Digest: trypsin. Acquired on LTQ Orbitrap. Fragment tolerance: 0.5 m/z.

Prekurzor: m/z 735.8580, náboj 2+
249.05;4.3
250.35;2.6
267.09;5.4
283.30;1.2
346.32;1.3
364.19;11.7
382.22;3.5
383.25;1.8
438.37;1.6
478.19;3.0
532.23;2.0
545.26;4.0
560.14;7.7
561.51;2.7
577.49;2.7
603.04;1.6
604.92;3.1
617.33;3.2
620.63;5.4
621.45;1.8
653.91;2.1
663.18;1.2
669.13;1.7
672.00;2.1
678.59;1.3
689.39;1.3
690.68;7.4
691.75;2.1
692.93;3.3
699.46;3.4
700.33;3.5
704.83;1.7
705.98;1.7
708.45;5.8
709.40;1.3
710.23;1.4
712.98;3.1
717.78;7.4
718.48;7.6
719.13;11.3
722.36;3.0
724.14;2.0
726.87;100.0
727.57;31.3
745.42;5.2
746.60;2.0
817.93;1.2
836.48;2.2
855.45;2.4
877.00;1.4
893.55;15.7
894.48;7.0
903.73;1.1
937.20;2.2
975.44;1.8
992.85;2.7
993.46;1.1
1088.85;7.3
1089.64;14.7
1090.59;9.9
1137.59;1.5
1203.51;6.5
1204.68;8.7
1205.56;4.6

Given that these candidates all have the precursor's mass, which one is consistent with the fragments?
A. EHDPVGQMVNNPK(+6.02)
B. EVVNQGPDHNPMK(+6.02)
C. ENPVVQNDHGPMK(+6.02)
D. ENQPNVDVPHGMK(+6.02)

Choice A, EHDPVGQMVNNPK(+6.02). Per candidate, the matched b and y ions number 15 for A, 4 for B, 4 for C and 2 for D.

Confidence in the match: 99%
Peak assignments:
* 250.35 = y2
* 478.19 = y4
* 577.49 = y5
* 708.45 = y6
* 836.48 = y7
* 893.55 = y8
* 1089.64 = y10
* 1204.68 = y11
* 267.09 = b2
* 382.22 = b3
* 894.48 = b8
* 364.19 = b3-H2O
* 617.33 = b6-H2O
* 745.42 = b7-H2O
* 1203.51 = b11-H2O
* 726.87 = parent-H2O++
* 709.40 = y6 13C
* 746.60 = b7-H2O 13C
* 1090.59 = y10 13C
* 1205.56 = y11 13C